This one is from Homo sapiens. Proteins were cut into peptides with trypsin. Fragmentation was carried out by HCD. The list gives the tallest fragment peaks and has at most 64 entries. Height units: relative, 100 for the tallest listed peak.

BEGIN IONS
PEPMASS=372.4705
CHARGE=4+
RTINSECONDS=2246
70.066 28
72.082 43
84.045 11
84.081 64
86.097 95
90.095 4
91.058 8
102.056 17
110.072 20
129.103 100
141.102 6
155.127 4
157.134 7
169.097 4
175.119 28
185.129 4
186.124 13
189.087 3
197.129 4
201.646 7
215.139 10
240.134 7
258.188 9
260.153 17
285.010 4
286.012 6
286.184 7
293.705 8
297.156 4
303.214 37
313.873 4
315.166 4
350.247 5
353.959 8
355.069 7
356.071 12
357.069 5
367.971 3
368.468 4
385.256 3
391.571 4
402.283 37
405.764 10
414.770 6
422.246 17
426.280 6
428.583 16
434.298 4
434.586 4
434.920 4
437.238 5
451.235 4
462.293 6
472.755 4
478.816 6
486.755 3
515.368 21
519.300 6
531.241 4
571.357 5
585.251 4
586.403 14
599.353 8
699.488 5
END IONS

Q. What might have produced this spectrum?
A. GKESEKELALVKR (very strong)

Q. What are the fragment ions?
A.
  86.097 immonium L/I
  84.081 immonium K-NH3
  72.082 immonium V
  303.214 y2
  402.283 y3
  175.119 y1
  515.368 y4
  102.056 immonium E
  586.403 y5
  186.124 b2
  84.045 immonium E-H2O
  405.764 y7-H2O++
  258.188 y4++
  293.705 y5++
  157.134 internal-LA-CO
  201.646 y3++
  478.816 y8++
  414.770 y7++
  350.247 y6++
  699.488 y6
  315.166 b3
  391.571 y10+++
  185.129 internal-LA
  434.920 y11+++ M+1
  169.097 b2-NH3
  531.241 b5
  434.586 y11+++
  451.235 b8++
  297.156 b3-H2O
  486.755 b9++
  367.971 prec-H2O++++
  385.256 y3-NH3

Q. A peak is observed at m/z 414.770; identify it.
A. At m/z 414.770: y7++, corresponding to the last 7 residues (ELALVKR), charge 2+.

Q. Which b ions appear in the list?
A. b2, b3, b5, b8 and b9.

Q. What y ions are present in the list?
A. y1, y2, y3, y4, y5, y6, y7, y8, y10 and y11.

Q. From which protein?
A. Cation-dependent mannose-6-phosphate receptor (M6PR, P20645), residues 39 to 51.